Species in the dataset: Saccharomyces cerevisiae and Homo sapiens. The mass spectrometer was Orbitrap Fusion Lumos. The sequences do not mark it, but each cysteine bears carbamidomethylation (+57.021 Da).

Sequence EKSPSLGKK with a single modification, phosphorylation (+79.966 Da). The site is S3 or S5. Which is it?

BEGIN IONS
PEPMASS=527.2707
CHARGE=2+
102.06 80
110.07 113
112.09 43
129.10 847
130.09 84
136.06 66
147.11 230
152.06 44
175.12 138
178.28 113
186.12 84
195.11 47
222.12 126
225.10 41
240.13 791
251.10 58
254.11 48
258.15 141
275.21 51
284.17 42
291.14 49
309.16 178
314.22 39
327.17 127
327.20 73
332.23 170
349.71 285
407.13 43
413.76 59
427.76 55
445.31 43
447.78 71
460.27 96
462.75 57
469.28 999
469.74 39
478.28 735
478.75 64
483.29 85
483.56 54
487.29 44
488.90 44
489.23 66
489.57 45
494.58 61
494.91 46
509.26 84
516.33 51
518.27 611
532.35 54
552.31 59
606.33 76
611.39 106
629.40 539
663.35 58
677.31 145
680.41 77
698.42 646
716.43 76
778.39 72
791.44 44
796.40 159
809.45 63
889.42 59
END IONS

S3 fits y5+ at 532.35 and y6+ at 629.40; the alternative, S5, fails to. The modification is located at S3, i.e. EKS[+79.9663]PSLGKK.

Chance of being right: 0.99
Assignments:
* 129.10 = y1-H2O+
* 240.13 = b2-H2O+
* 478.28 = precursor-H3PO4++
* 698.42 = y7-H3PO4+
* 518.27 = precursor-H2O++
* 629.40 = y6+
* 349.71 = y7-H3PO4++
* 147.11 = y1+
* 332.23 = y3+
* 796.40 = y7+
* 258.15 = b2+
* 327.17 = b3-H3PO4+
* 611.39 = y6-H2O+
* 483.29 = int(PSLGK)
* 130.09 = y1-NH3+
* 186.12 = int(GK)
* 102.06 = a1+
* 778.39 = y7-H2O+
* 809.45 = b8-H3PO4+
* 413.76 = y8-H3PO4++
* 889.42 = b8-H2O+
* 462.75 = y8++
* 532.35 = y5+
* 275.21 = y2+
* 407.13 = b3-H2O+
* 445.31 = y4+
* 314.22 = y3-H2O+